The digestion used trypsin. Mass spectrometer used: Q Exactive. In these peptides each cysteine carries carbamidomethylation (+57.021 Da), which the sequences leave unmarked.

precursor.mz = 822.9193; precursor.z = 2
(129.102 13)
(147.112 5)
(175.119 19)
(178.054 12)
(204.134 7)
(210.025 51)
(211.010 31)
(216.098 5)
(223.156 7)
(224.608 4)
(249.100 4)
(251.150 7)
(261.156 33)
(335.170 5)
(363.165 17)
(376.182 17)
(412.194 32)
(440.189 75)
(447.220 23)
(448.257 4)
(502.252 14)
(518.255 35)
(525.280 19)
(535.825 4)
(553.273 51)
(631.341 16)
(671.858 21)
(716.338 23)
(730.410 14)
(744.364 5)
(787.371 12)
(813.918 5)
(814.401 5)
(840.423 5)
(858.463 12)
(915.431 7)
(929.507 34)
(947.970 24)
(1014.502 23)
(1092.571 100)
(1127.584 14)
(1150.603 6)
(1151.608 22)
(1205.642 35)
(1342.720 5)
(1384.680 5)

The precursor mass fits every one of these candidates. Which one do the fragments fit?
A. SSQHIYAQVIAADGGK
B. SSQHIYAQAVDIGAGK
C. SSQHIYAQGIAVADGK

(A)
b and y ions matched to peaks: 22 for A, 14 for B and 14 for C.

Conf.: almost certain, 99%
Identified fragments: 129.102 is y1-H2O | 147.112 is y1 | 204.134 is y2 | 216.098 is SQ internal | 223.156 is HI-CO internal | 251.150 is HI internal | 261.156 is y3 | 363.165 is YAQ internal | 376.182 is y4 | 412.194 is a4 | 440.189 is b4 | 447.220 is y5 | 518.255 is y6 | 525.280 is a5 | 553.273 is b5 | 631.341 is y7 | 671.858 is y13++ | 716.338 is b6 | 730.410 is y8 | 787.371 is b7 | 813.918 is parent-H2O++ | 814.401 is parent-NH3++ | 858.463 is y9 | 915.431 is b8 | 929.507 is y10 | 1014.502 is b9 | 1092.571 is y11 | 1127.584 is b10 | 1205.642 is y12 | 1342.720 is y13 | 1384.680 is b13